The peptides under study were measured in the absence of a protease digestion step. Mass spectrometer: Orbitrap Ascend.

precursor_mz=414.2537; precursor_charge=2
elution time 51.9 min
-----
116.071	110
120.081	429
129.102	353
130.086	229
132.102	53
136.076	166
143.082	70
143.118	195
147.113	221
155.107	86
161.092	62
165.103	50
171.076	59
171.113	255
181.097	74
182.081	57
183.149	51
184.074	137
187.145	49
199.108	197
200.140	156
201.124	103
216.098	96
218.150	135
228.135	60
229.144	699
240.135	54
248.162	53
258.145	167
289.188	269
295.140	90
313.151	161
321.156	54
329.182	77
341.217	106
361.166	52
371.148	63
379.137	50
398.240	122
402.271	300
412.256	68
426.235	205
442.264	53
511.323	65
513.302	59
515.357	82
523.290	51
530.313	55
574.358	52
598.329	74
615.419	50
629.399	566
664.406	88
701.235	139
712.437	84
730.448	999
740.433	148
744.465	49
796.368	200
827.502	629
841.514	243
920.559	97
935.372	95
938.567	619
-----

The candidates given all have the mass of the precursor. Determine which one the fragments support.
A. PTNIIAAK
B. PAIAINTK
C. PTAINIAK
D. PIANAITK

A (PTNIIAAK). b and y ions that find a matching peak: 10 for A, 3 for B, 5 for C and 3 for D.

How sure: 99%
Labelled peaks: 129.102 y1-18; 130.086 y1-17; 147.113 y1; 171.113 a2; 181.097 b2-18; 199.108 b2; 200.140 y2-18; 201.124 y2-17; 218.150 y2; 289.188 y3; 295.140 b3-18; 313.151 b3; 329.182 int(TNI); 341.217 int(NII); 398.240 a4; 402.271 y4; 412.256 int(NIIA); 426.235 b4; 442.264 int(TNII); 515.357 y5; 629.399 y6; 712.437 y7-18; 730.448 y7; 827.502 precursor